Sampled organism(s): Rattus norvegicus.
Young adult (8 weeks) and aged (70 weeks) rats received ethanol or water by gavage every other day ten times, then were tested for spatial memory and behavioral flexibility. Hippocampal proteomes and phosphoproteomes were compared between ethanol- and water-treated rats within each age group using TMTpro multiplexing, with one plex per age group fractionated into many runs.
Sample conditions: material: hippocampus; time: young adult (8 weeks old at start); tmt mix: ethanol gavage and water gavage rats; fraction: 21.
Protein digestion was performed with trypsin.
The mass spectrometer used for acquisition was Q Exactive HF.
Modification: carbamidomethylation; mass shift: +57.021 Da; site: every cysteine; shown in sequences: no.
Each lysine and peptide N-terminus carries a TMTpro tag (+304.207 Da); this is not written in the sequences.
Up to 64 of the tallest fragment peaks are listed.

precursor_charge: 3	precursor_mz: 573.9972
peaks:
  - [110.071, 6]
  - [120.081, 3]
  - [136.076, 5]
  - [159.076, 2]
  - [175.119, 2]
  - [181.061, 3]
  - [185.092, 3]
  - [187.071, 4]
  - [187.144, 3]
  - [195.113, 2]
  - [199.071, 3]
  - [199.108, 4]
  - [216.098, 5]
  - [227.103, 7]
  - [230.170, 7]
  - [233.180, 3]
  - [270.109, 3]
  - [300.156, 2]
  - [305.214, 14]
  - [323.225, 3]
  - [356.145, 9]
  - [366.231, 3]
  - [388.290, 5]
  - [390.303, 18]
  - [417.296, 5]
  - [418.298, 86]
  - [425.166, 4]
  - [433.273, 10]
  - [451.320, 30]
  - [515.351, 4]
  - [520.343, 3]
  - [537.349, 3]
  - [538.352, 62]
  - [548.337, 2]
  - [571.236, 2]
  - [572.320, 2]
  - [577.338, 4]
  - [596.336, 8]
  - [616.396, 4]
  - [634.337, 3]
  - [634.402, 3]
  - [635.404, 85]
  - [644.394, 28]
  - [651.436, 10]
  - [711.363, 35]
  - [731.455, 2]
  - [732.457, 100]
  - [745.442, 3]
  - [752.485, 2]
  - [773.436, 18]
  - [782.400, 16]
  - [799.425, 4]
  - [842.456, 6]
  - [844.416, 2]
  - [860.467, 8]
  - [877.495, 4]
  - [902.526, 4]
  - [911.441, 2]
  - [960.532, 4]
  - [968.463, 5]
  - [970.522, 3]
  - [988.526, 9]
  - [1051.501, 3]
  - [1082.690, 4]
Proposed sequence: IPEESQPPSK [99%]
Explained intensity: 73% | Bond coverage: 9 of 9 | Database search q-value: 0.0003 | Organism: Rattus norvegicus | Residues the ladder does not order: none
Explained peaks: 451.320: y1, 538.352: y2, 635.404: y3, 732.457: y4, 418.298: b1, 515.351: b2, 644.394: b3, 773.436: b4, 860.467: b5, 988.526: b6, 520.343: y2-H2O, 842.456: b5-H2O, 970.522: b6-H2O, 390.303: a1, 616.396: a3, 745.442: a4, 960.532: a6, 185.092: PS internal, 195.113: PP internal, 199.108: PE-CO internal, 216.098: SQ internal, 227.103: PE internal, 356.145: PEE internal, 571.236: PEESQ internal, 305.214: intact tag